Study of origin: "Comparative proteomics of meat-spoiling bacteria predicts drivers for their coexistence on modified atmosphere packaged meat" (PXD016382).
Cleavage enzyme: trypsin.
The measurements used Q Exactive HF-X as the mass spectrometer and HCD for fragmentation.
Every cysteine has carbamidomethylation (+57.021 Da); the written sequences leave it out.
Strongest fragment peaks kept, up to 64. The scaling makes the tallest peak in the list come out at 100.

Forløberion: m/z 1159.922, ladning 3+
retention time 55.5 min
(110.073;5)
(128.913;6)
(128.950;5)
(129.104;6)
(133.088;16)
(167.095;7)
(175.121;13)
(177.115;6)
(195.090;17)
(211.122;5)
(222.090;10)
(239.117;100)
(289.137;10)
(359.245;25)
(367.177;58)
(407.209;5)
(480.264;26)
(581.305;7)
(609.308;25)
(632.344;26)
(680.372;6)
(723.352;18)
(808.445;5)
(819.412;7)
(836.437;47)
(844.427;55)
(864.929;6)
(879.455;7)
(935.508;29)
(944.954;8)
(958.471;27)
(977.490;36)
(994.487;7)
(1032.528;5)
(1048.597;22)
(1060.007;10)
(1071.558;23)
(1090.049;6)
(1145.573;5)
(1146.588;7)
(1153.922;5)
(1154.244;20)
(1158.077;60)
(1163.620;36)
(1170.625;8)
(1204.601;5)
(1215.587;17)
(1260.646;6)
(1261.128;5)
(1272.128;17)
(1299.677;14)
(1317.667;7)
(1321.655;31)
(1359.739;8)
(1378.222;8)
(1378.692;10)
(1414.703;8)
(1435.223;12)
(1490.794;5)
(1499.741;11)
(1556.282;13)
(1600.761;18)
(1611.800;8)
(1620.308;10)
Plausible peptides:
#1 THQLENIVIDPVMVCKGEDEVLNPDSADALR, confident
PTMs: only the fixed ones
Chemical formula: C147H241N41O52S2
Monoisotopic mass: 3476.6916 Da
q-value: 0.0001
Stretches of unproven order: T1-H2, P11-V12, G17-E18, P24-D25, S26-D28, A29-L30
Marked peaks: y_1 = 175.12, y_3 = 359.25, y_6 = 632.34, y_8 = 844.43, y_9 = 958.47, y_10 = 1071.56, y_11 = 1170.63, y_12 = 1299.68, y_13 = 1414.70, y_15 = 1600.76, y_16²⁺ = 864.93, y_17²⁺ = 944.95, y_18²⁺ = 994.49, y_19²⁺ = 1060.01, y_21²⁺ = 1158.08, y_22²⁺ = 1215.59, y_23²⁺ = 1272.13, y_24²⁺ = 1321.66, y_26²⁺ = 1435.22, y_27²⁺ = 1499.74, y_28²⁺ = 1556.28, y_29²⁺ = 1620.31, b_2 = 239.12, b_3 = 367.18, b_4 = 480.26, b_5 = 609.31, b_6 = 723.35, b_7 = 836.44, b_8 = 935.51, b_9 = 1048.60, b_10 = 1163.62, b_12 = 1359.74, b_12²⁺ = 680.37, b_13 = 1490.79, b_18²⁺ = 1032.53, b_19²⁺ = 1090.05, b_22²⁺ = 1260.65, b_23²⁺ = 1317.67, y_29-NH3²⁺ = 1611.80, b_7-NH3 = 819.41, b_10-NH3 = 1146.59, b_20-H2O²⁺ = 1145.57, a_2 = 211.12, a_7 = 808.45, precursor-H2O³⁺ = 1153.92, precursor-NH3³⁺ = 1154.24, internal CK = 289.14, imm H = 110.07